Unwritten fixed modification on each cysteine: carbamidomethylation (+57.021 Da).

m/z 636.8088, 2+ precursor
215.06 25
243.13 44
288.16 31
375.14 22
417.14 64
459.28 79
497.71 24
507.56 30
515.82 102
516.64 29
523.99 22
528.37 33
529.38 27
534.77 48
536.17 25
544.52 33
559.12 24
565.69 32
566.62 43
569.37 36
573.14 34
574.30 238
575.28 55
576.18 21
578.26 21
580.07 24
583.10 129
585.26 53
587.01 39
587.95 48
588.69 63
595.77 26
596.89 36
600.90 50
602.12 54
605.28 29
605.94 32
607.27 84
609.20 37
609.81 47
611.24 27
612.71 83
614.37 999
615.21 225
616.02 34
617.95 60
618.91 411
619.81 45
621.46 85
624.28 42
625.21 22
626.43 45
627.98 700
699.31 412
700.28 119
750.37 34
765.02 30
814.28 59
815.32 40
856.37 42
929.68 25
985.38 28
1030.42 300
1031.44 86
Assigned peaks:
y2 288.16
y3 417.14
y5 602.12
y6 699.31
y7 814.28
y9 1030.42
y9^2 515.82
b2 243.13
b4 459.28
b5 574.30
b8 856.37
b9 985.38
y5-17 585.26
a2 215.06
precursor-18^2 627.98
b5 iso1 575.28
y6 iso1 700.28
y7 iso1 815.32
y9 iso1 1031.44
Candidates, best first: {"IETDDPGQEIR": "60%", "LETDDPGQEIR": "35%"}
Mass alone cannot separate the I and L versions.
Observed mass: 1271.603 Da

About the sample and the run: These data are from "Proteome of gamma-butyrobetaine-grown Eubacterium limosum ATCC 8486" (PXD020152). The sample is from Eubacterium limosum. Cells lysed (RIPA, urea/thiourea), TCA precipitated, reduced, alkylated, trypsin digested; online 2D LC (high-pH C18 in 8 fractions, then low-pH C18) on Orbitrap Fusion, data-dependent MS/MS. Conditions of this sample: strain: ATCC 8486; genome: CP019962.1; material: cells; treatment: gamma-butyrobetaine as growth substrate; dose: 50 mM; medium: defined anaerobic low salt medium. Proteins were digested with trypsin. Source instrument: Orbitrap Fusion. Fragment m/z values are accurate only to about 0.5.